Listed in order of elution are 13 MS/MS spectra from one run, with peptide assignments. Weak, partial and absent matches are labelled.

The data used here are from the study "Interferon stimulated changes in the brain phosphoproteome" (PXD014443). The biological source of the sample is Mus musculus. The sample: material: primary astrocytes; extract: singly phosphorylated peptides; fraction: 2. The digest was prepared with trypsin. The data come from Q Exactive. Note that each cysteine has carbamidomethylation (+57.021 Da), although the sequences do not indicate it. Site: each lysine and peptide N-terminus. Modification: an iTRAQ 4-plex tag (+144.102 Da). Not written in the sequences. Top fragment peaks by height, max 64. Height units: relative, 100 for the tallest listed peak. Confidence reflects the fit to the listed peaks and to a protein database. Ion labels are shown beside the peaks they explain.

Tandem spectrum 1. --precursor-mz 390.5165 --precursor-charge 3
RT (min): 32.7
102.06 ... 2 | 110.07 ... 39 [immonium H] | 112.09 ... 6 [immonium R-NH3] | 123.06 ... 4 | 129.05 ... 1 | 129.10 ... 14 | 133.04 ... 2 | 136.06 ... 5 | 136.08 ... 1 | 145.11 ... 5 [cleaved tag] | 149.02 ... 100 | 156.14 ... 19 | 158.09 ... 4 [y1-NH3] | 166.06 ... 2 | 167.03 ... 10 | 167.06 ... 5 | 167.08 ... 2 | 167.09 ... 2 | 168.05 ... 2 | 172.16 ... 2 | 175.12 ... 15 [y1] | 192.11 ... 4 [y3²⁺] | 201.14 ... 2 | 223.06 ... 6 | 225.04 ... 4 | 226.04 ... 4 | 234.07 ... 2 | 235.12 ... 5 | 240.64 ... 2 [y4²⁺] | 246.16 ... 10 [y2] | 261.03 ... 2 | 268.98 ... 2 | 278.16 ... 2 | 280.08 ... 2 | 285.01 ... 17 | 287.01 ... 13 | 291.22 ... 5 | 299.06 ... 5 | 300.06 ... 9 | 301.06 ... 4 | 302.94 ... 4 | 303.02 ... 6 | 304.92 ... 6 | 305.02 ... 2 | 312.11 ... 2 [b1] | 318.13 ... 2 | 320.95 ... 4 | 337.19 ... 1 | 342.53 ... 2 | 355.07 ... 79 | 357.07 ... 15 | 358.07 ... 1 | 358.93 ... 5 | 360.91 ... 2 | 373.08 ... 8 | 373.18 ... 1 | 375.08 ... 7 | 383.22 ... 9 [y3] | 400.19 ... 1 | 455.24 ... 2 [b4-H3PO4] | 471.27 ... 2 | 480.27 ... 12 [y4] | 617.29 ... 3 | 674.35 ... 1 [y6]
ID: S[+79.9663]PSGHPHAR
Reliability: very likely, 95%
Also possible: none
Chemical formula: C43[13C]3H73N17[15N]O16P | Calculated monoisotopic mass: 1168.5261 Da | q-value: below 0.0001 | Order taken from the database: P2-S3, G4-H5

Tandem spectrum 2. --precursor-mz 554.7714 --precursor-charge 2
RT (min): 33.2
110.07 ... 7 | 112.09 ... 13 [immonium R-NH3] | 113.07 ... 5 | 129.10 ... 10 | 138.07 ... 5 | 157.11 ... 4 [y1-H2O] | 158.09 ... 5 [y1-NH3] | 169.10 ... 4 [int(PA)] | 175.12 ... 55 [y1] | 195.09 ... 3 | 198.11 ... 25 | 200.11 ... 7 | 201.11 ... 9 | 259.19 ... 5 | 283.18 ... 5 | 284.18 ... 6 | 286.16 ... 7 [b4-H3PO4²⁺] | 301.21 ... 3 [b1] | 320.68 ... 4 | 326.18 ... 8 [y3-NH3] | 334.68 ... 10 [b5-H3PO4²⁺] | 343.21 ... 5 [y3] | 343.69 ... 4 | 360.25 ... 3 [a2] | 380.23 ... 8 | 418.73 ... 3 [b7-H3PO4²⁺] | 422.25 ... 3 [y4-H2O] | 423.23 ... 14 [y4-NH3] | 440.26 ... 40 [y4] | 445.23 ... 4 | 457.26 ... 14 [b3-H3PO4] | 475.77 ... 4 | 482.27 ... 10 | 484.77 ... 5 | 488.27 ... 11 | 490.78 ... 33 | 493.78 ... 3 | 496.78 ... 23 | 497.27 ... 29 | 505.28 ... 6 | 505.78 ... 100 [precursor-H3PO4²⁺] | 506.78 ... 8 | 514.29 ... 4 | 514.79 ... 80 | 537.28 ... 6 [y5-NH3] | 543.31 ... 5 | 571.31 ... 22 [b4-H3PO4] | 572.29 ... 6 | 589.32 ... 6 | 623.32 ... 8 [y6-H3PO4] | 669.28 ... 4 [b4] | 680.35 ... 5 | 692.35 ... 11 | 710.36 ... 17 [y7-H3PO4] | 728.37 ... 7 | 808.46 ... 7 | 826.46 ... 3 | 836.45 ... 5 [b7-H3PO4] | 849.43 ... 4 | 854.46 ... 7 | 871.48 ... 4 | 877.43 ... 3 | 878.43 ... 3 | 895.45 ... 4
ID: RSS[+79.9663]NPPAR
Reliability: very likely, 85%
Also possible: RS[+79.9663]SNPPAR (long shot, 10%)
The fragments leave the site open.
Chemical formula: C39[13C]3H74N16[15N]O16P | Calculated monoisotopic mass: 1107.5308 Da | Order taken from the database: S2-N4, P6-A7

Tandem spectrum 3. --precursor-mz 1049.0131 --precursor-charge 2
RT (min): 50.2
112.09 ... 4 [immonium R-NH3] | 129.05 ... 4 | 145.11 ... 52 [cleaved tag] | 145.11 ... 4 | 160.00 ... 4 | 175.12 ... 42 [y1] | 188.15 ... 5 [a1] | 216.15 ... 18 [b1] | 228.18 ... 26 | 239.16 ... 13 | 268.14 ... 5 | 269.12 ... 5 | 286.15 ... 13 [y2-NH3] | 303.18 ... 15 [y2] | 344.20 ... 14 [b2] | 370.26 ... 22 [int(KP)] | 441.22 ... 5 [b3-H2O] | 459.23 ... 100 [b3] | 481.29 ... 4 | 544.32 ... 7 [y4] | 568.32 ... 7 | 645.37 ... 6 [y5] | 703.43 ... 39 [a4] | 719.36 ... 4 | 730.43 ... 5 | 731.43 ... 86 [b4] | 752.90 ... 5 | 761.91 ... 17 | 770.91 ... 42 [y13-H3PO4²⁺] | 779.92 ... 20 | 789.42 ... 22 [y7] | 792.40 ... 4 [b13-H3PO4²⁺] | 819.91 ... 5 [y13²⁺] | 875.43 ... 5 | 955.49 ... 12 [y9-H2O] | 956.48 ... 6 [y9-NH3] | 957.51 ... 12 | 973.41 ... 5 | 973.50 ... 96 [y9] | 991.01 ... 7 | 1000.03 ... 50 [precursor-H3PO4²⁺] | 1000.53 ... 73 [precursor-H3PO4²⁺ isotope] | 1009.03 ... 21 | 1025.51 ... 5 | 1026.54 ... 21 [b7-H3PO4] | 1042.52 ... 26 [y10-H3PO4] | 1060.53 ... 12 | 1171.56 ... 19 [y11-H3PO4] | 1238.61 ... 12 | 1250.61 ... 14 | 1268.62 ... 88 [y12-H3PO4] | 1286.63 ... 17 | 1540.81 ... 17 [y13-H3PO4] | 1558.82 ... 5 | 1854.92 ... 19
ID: AQDKPES[+79.9663]PSGSTQIQR
Reliability: near certain, 99%
Also possible: none
Chemical formula: C78[13C]6H142N25[15N]2O33P | Calculated monoisotopic mass: 2096.0143 Da | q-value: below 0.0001 | Order taken from the database: P5-S7, P8-S9, G10-S11, Q13-I14

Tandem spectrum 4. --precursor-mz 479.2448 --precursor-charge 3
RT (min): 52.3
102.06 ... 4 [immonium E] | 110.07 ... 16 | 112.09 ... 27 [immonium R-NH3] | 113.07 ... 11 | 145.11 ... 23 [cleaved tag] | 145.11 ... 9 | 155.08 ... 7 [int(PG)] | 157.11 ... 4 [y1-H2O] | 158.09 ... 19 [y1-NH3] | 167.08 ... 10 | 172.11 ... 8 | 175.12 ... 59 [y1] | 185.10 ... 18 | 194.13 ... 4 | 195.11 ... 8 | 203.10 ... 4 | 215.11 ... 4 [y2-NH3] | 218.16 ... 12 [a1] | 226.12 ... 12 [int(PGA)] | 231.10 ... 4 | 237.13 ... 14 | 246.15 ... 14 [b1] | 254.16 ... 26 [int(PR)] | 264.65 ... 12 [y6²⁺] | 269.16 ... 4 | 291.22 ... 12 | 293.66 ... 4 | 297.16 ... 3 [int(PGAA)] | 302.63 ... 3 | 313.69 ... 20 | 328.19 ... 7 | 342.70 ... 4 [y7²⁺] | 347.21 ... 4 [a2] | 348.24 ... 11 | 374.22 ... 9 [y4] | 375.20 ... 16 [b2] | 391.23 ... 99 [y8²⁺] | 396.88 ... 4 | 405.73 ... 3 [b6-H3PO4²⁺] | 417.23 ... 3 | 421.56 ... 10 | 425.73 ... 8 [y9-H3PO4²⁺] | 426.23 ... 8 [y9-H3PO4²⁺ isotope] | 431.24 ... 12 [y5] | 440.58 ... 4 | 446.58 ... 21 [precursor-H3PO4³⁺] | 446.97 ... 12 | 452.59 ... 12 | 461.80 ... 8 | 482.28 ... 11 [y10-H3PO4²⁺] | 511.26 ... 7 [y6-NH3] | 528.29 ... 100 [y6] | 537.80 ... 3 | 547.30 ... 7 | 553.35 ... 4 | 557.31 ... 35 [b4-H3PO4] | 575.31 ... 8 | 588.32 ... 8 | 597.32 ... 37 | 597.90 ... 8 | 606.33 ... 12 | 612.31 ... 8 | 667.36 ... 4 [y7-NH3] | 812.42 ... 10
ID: TELS[+79.9663]PRPGAAGR
Reliability: near certain, 99%
Also possible: none
Chemical formula: C54[13C]3H99N19[15N]O21P | Calculated monoisotopic mass: 1434.7102 Da | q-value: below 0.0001 | Order taken from the database: L3-S4, A9-G11

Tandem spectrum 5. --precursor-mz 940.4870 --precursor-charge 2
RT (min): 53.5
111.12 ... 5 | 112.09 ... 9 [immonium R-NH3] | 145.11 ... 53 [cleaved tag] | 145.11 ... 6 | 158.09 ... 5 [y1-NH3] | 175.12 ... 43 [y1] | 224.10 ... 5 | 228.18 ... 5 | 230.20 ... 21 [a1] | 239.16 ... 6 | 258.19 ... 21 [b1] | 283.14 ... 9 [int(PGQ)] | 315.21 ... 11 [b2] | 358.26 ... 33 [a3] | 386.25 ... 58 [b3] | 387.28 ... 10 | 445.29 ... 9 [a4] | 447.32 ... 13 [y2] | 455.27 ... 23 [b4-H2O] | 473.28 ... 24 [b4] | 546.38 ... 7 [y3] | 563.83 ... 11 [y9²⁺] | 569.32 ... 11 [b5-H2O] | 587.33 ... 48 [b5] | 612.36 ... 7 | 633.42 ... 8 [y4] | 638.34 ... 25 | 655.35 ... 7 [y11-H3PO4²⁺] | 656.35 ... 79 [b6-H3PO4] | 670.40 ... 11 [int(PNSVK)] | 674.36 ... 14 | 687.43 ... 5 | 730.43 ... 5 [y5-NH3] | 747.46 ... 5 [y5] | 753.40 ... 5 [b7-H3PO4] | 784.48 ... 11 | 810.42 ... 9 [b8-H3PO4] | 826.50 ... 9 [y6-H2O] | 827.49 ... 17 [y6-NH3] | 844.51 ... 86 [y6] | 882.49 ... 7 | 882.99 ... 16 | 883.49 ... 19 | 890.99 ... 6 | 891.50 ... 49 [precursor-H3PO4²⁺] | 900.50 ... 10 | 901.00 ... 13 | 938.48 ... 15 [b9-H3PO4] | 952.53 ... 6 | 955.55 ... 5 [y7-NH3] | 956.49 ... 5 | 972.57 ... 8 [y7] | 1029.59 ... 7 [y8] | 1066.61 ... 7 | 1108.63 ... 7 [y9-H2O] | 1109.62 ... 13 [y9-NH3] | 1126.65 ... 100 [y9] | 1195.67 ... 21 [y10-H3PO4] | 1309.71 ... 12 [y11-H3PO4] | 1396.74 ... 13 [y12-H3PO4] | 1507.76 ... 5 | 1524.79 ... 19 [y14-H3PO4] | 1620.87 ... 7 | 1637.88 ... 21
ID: LGASNS[+79.9663]PGQPNSVKR
Reliability: near certain, 99%
Also possible: none
Chemical formula: C70[13C]6H131N24[15N]2O27P | Calculated monoisotopic mass: 1878.9557 Da | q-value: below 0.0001 | Order taken from the database: none

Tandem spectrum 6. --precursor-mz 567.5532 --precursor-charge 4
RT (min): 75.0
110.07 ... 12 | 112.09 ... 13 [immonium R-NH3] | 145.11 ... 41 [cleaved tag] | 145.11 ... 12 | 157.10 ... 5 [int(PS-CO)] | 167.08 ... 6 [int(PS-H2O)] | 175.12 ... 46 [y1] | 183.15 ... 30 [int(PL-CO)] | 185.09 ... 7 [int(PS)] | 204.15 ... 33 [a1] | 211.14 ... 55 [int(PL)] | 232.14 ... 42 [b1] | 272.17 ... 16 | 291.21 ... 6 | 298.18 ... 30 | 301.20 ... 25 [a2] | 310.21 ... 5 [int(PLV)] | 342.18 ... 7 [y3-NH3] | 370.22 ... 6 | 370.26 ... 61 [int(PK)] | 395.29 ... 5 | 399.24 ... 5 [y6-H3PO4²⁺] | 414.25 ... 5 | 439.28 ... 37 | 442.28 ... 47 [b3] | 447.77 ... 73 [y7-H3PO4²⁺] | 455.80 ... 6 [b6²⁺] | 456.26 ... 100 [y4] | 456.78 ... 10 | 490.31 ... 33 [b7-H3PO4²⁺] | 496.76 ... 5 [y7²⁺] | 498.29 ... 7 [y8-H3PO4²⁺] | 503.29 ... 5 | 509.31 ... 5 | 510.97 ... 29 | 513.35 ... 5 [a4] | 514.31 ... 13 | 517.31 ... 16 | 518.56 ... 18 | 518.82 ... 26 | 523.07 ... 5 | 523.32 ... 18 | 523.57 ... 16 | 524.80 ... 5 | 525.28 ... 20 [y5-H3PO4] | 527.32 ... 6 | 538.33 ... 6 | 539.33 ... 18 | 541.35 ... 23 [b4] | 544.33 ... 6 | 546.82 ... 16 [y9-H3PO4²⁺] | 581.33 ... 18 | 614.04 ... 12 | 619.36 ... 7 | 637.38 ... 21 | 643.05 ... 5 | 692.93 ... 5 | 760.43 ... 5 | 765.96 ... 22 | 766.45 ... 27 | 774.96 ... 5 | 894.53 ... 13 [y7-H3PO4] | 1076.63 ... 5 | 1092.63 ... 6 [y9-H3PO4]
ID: SPLVPKS[+79.9663]PTPKS[+79.9663]PPSR
Reliability: near certain, 99%
Also possible: none
Chemical formula: C87[13C]9H165N24[15N]3O31P2 | Calculated monoisotopic mass: 2266.1853 Da | Order taken from the database: P2-L3, P5-K6, S7-T9, P10-S12, P13-S15

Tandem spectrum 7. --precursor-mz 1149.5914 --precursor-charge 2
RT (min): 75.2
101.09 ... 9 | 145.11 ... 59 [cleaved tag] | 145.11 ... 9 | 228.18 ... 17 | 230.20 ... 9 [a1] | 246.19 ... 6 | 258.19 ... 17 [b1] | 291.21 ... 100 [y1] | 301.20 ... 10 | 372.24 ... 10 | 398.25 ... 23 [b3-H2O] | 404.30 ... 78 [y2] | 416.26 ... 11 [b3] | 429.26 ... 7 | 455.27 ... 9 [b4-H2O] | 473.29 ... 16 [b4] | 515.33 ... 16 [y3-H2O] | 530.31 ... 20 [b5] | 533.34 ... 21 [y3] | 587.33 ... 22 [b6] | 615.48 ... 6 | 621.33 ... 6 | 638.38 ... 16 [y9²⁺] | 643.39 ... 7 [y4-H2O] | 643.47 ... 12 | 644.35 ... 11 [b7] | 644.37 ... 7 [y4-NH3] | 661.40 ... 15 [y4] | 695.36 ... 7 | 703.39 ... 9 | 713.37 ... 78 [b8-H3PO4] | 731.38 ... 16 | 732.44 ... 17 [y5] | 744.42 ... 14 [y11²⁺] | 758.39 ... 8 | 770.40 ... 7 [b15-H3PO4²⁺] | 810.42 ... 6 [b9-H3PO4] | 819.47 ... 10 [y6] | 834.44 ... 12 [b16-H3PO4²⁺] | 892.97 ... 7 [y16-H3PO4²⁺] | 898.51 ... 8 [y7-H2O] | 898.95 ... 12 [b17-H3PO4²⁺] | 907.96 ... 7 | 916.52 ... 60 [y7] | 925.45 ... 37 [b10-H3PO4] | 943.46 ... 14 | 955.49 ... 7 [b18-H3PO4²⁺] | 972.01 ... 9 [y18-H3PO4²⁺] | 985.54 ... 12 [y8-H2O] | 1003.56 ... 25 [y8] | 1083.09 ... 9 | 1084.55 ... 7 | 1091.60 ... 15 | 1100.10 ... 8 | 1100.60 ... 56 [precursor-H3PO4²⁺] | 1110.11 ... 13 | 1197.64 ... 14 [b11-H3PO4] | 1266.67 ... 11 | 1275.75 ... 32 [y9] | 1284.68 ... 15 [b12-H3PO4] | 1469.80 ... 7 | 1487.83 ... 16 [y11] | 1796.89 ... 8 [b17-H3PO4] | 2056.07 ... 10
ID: LGTGGGGS[+79.9663]PDKSPSAQELK
Reliability: near certain, 99%
Also possible: none
Chemical formula: C86[13C]9H161N25[15N]3O35P | Calculated monoisotopic mass: 2297.1630 Da | Order taken from the database: G2-T3, P9-D10

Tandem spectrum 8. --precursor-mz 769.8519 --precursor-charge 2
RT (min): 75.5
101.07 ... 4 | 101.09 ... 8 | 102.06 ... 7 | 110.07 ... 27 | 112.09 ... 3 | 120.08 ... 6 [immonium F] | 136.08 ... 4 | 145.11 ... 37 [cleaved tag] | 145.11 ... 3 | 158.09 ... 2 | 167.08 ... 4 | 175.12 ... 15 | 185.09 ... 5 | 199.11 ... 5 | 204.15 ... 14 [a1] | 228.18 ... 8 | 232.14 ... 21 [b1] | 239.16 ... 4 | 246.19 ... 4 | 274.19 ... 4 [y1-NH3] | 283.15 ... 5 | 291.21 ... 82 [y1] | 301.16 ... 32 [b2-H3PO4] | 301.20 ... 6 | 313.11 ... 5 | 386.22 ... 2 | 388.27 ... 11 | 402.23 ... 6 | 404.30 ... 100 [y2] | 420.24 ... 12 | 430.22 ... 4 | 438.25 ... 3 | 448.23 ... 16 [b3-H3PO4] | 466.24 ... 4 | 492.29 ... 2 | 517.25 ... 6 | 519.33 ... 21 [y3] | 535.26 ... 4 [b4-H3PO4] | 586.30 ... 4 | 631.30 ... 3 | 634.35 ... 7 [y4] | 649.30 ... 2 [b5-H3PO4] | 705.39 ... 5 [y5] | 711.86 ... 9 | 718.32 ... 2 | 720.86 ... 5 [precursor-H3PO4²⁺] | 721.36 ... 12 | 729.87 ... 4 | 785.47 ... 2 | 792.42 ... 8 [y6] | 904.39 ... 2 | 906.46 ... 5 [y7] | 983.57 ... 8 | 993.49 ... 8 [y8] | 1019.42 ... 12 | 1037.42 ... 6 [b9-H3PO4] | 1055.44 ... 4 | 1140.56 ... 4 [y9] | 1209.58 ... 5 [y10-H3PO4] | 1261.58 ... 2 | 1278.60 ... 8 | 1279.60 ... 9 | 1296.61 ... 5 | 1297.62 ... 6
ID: SS[+79.9663]FSNSADDIK
Reliability: very likely, 95%
Also possible: none
Chemical formula: C56[13C]6H100N15[15N]2O26P | Calculated monoisotopic mass: 1537.6905 Da | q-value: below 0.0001 | Order taken from the database: none

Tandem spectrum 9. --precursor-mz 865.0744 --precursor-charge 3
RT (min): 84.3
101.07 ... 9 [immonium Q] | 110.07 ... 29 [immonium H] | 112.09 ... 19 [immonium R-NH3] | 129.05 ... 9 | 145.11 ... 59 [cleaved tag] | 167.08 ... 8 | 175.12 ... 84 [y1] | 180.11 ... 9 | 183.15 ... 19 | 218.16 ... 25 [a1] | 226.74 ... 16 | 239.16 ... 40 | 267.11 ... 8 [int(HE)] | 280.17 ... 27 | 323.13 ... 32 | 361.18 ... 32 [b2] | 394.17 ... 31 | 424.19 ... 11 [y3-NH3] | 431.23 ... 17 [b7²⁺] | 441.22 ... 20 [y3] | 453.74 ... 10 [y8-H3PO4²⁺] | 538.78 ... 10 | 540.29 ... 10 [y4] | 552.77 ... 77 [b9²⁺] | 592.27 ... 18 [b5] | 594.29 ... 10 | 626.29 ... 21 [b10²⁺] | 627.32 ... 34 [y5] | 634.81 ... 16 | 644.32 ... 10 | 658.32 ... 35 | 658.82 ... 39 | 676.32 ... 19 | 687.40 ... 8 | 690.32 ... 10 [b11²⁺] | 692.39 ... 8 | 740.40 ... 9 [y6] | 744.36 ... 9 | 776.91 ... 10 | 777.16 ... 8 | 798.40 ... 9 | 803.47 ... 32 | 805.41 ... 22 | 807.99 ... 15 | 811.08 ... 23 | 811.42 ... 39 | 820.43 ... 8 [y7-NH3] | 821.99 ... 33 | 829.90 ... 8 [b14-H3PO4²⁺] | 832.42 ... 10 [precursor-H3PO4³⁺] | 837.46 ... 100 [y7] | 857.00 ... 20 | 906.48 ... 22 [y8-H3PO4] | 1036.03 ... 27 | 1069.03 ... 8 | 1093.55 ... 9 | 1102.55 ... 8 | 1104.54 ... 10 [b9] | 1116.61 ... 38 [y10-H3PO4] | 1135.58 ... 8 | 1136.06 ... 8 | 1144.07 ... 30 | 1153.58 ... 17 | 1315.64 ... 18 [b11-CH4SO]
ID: TDSGSLRQDM[+15.9949]QPLS[+79.9663]PISVHER
Reliability: near certain, 99%
Also possible: none
Chemical formula: C101[13C]3H174N32[15N]O40PS | Calculated monoisotopic mass: 2592.2125 Da | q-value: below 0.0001 | Order taken from the database: T1-D2, S3-S5, L6-R7, Q8-D9, P12-S14, H19-E20

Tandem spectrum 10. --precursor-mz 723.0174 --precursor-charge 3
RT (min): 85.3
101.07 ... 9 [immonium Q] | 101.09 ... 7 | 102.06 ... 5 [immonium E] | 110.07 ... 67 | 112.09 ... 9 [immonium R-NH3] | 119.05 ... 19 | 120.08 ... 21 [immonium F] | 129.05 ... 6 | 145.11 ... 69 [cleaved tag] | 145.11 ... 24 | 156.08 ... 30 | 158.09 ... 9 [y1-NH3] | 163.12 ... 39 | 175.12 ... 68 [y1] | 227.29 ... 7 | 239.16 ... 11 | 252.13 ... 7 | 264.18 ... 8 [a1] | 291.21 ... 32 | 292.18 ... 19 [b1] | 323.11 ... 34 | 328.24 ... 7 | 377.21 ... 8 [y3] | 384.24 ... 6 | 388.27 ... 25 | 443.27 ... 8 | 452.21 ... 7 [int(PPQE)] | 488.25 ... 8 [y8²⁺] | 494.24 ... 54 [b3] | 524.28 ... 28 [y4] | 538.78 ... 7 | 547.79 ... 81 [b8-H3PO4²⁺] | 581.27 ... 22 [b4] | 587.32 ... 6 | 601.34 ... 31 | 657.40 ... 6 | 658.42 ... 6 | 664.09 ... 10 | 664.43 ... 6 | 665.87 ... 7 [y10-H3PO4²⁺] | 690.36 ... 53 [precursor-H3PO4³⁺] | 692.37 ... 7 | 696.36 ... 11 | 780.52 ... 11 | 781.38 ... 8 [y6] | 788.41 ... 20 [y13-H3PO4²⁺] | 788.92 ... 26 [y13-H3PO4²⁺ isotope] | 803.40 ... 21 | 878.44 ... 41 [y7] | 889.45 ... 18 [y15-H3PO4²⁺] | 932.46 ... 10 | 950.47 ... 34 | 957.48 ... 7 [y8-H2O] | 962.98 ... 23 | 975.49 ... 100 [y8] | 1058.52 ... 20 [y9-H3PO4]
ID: FSDSASKT[+79.9663]PPQEFTTR
Reliability: near certain, 99%
Also possible: none
Chemical formula: C86[13C]6H144N23[15N]2O33P | Calculated monoisotopic mass: 2166.0238 Da | Order taken from the database: S2-D3, A5-T8, Q11-E12

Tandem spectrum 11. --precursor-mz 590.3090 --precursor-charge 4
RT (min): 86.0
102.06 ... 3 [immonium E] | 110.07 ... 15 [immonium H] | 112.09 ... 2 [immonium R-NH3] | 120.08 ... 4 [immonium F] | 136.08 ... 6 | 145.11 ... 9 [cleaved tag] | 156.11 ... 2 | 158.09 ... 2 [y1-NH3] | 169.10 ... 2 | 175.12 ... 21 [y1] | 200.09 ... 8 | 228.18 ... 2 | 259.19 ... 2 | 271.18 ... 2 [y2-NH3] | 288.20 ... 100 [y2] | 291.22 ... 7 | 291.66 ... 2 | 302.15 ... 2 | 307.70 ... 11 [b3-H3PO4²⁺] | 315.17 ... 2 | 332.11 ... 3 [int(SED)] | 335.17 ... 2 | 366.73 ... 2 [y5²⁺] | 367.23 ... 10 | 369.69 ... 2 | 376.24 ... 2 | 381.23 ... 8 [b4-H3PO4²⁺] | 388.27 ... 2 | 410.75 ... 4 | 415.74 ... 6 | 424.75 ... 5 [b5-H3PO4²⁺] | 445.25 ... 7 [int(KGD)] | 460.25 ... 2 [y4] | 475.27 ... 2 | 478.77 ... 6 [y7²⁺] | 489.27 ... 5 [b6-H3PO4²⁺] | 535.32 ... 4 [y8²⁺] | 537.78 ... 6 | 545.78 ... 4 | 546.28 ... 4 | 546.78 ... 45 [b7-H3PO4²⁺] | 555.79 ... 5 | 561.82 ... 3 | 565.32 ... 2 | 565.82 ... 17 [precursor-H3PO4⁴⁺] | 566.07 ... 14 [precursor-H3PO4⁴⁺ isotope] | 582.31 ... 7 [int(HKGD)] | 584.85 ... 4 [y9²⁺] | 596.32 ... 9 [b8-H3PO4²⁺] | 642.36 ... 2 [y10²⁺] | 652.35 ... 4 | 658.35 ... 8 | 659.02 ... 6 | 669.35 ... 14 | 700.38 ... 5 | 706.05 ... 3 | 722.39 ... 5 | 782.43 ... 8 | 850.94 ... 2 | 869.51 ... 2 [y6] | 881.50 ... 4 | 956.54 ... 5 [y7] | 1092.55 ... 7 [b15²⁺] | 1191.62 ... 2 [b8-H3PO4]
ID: QKS[+79.9663]FSEDVISHKGDLR
Reliability: very likely, 90%
Also possible: QKSFS[+79.9663]EDVISHKGDLR (long shot, 5%)
The fragments leave the site open.
Chemical formula: C91[13C]9H165N27[15N]3O33P | Calculated monoisotopic mass: 2357.2106 Da | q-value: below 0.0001 | Order taken from the database: Q1-E6, G13-D14

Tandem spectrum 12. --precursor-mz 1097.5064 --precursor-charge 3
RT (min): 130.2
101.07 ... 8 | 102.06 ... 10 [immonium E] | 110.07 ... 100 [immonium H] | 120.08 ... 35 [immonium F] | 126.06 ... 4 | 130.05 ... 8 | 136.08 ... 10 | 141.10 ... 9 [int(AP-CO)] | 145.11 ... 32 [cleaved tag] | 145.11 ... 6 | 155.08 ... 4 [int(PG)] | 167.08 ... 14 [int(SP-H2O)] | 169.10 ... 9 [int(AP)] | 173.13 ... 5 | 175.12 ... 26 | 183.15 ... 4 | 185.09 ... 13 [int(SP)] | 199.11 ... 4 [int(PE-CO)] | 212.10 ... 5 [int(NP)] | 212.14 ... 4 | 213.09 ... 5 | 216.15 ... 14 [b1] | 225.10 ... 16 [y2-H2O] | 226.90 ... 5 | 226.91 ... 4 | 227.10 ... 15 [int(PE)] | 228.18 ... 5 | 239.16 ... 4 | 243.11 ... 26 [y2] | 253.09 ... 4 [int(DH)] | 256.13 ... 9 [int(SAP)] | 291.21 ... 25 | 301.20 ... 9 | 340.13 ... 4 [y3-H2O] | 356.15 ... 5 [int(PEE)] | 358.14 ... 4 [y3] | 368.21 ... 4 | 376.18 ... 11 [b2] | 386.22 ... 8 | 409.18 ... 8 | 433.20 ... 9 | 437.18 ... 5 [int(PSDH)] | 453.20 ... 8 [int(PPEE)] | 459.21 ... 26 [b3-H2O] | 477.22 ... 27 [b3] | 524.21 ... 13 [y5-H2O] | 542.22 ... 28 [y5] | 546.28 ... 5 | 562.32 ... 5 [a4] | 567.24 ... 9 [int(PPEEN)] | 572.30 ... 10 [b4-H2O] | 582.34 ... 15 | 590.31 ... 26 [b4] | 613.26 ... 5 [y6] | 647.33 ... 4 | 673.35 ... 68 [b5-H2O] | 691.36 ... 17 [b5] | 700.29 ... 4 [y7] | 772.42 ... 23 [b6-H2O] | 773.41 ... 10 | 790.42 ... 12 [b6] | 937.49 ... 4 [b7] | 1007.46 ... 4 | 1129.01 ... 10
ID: ACTLTVFPPEENPGSPSRES[+79.9663]PLSAPSDHS
Reliability: toss-up, 50%
Also possible: ACTLTVFPPEENPGS[+79.9663]PSRESPLSAPSDHS (long shot, 25%); ACTLTVFPPEENPGSPS[+79.9663]RESPLSAPSDHS (long shot, 15%)
The fragments leave the site open.

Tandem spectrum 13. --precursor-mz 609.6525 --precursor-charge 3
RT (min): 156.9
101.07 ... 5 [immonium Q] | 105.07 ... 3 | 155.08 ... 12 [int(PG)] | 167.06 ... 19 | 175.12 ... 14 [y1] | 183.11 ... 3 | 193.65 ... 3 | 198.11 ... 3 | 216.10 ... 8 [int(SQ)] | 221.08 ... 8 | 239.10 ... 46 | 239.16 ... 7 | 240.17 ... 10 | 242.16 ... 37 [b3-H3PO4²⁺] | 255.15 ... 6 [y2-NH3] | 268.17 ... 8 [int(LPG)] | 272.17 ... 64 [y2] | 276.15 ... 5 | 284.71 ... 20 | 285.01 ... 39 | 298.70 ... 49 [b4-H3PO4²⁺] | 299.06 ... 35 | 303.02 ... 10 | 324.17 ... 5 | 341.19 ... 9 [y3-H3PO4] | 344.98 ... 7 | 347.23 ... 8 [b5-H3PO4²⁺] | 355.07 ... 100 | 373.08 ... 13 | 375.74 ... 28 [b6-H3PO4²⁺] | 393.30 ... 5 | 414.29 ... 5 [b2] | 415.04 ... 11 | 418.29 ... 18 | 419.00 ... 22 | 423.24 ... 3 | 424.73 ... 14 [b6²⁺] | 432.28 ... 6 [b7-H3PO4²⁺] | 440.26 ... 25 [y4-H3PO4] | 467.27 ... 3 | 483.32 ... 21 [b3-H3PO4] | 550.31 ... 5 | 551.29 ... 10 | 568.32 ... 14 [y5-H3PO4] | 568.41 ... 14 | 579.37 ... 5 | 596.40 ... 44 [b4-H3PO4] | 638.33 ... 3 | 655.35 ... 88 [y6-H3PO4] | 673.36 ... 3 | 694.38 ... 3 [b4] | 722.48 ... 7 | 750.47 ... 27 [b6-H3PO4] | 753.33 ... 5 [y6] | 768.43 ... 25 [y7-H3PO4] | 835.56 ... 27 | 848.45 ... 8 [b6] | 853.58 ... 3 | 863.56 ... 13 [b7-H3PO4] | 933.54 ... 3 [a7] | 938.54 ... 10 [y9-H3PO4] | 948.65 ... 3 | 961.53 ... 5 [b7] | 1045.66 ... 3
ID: RLS[+79.9663]LPGLLSQVS[+79.9663]PR
Reliability: near certain, 99%
Also possible: none
Chemical formula: C71[13C]3H133N22[15N]O26P2 | Calculated monoisotopic mass: 1825.9338 Da | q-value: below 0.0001 | Order taken from the database: R1-L2, S3-L4, P5-G6, S9-S12